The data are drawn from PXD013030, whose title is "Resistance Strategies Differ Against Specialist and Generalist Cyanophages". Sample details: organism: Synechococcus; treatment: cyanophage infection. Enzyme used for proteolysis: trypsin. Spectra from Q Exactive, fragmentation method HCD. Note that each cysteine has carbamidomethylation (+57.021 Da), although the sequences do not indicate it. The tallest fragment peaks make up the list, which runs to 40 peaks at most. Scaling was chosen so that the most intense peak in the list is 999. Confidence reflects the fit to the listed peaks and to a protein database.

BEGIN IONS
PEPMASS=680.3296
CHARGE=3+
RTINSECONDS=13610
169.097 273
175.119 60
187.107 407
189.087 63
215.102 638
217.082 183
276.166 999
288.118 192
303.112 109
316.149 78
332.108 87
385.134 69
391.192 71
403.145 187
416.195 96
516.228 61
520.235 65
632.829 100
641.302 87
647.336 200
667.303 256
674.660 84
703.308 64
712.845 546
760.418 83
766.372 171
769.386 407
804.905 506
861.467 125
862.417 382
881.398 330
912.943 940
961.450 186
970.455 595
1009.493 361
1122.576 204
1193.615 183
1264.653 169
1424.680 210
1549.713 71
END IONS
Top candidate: VDTDAICAAIKDVFEDTR [99%]
Molecular formula: C86H139N23O32S; Calculated mass: 2037.9677 Da; Precursor mass error: -0.4 ppm; Cleavages seen: 17 of 17; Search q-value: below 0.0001; Precursor neutral mass: 2037.967 Da; Order taken from the database: none
Marked peaks: y(1) at 175.12, a(2) at 187.11, internal DT-CO at 189.09, b(2) at 215.10, internal DT at 217.08, y(2) at 276.17, internal TDA at 288.12, internal CAA at 303.11, b(3) at 316.15, internal DTD at 332.11, y(3) at 391.19, internal DTDA at 403.15, internal AICA at 416.20, y(4) at 520.24, y(11) 2+ at 632.83, y(5) at 667.30, y(12) 2+ at 712.85, y(6) at 766.37, y(13) 2+ at 769.39, y(14) 2+ at 804.91, y(15) 2+ at 862.42, y(7) at 881.40, y(16) 2+ at 912.94, y(17)-H2O 2+ at 961.45, y(17) 2+ at 970.46, y(8) at 1009.49, y(9) at 1122.58, y(10) at 1193.62, y(11) at 1264.65, y(12) at 1424.68